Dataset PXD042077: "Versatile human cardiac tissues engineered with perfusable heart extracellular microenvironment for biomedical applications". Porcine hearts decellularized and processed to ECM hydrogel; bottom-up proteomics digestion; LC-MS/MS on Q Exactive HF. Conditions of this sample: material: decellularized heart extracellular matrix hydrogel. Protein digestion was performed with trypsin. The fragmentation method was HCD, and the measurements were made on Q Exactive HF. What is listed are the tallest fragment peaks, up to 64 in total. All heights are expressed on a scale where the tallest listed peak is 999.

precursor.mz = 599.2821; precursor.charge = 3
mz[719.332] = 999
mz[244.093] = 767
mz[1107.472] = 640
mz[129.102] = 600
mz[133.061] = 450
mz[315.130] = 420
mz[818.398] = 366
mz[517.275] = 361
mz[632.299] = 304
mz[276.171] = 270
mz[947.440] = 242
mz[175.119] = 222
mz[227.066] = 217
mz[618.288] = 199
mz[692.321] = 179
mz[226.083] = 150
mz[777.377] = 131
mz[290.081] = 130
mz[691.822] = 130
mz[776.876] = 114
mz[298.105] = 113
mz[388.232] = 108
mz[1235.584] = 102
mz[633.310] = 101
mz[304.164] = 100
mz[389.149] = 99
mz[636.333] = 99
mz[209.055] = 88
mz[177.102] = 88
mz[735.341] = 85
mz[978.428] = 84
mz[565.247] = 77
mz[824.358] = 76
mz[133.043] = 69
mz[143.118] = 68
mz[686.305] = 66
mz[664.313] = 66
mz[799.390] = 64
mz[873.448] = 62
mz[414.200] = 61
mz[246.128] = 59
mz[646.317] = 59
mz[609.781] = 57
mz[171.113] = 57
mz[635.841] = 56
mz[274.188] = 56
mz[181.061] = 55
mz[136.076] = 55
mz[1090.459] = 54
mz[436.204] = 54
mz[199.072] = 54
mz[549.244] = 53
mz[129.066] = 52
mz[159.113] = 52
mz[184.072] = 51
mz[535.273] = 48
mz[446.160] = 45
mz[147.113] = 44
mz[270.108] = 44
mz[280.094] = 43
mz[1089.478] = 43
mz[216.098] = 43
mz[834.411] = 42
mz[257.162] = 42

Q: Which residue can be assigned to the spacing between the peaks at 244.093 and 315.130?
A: Gap of 71.037 observed, consistent with residue mass 71.037 for alanine (A).

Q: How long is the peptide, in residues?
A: 15 amino acid residues.

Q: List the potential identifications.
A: DQAVFKC[+57.0215]EVSDENVR
Posterior probability: 0.99

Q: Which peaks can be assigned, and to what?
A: C(cam) immonium at 133.04 | int(AV-CO) at 143.12 | int(AV) at 171.11 | y1 at 175.12 | a2 at 216.10 | b2-H2O at 226.08 | b2-NH3 at 227.07 | b2 at 244.09 | y2-NH3 at 257.16 | y2 at 274.19 | int(FK) at 276.17 | int(C[+57.0215]E) at 290.08 | b3-NH3 at 298.11 | b3 at 315.13 | y3 at 388.23 | int(C[+57.0215]EV) at 389.15 | b4 at 414.20 | int(FKC[+57.0215]) at 436.20 | y4 at 517.28 | int(VFKC[+57.0215]) at 535.27 | int(FKC[+57.0215]E) at 565.25 | y10-NH3++ at 609.78 | y10++ at 618.29 | y5 at 632.30 | y11++ at 691.82 | y11++ isotope at 692.32 | y6 at 719.33 | y13++ at 776.88 | y13++ isotope at 777.38 | y7 at 818.40 | y8 at 947.44 | b8 at 978.43 | y9-NH3 at 1090.46 | y9 at 1107.47 | y10 at 1235.58

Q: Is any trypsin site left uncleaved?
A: The sequence shows 1: after K6.

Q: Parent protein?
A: Myosin-binding protein C, cardiac-type (A0A8D1JYK6), residues 715 to 729; number of other genes with the same peptide: 28.